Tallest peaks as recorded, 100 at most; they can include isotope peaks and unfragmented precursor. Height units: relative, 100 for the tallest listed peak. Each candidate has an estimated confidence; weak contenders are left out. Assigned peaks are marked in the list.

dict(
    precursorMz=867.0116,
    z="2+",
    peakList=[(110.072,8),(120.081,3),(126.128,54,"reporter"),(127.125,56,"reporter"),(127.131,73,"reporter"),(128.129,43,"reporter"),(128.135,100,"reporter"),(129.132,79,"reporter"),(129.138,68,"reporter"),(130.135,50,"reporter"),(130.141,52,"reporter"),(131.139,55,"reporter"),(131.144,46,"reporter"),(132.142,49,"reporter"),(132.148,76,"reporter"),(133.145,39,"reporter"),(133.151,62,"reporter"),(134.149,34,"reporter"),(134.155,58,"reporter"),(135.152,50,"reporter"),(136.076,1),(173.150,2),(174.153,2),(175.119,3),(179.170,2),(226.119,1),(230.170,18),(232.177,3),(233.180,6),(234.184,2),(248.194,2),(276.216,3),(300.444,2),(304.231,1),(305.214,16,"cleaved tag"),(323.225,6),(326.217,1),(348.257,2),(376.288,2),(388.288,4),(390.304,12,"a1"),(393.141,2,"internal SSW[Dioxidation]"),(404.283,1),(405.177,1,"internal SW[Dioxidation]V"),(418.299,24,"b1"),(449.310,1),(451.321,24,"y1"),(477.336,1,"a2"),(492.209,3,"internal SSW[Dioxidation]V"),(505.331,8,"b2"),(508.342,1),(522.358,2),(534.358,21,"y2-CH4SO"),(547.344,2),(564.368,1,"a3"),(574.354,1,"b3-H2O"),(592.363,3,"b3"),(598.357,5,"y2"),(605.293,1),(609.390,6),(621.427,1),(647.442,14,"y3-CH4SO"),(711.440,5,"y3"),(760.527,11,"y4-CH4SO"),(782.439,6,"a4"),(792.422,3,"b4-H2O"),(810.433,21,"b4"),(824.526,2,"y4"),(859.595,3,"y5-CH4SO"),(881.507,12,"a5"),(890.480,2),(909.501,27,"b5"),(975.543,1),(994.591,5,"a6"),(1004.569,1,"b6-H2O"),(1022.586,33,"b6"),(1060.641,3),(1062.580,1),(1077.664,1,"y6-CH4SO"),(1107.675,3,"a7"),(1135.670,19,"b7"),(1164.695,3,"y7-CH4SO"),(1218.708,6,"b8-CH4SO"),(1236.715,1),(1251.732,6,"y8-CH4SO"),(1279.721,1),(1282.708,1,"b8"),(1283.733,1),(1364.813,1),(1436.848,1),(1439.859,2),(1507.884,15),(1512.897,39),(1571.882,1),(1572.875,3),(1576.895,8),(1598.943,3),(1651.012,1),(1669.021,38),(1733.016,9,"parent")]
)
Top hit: [TMTpro]-LSSW[Dioxidation]VLLM[Oxidation]K[TMTpro]
Estimated probability: 90%
Next best: none close
Chemical formula: C67[13C]14H135N13[15N]4O21S
Precursor error: -0.2 ppm
Intensity explained: 87%
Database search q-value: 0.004
Protein: Alpha-1-antitrypsin (SERPINA1, P01009)

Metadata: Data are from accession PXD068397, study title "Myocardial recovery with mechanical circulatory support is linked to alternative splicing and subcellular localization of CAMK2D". This one is from Homo sapiens. Protease for the digest: trypsin. Mass spectrometer: Q Exactive HF-X. Processing: isotope clusters collapsed and converted to charge 1; other peaks left as measured.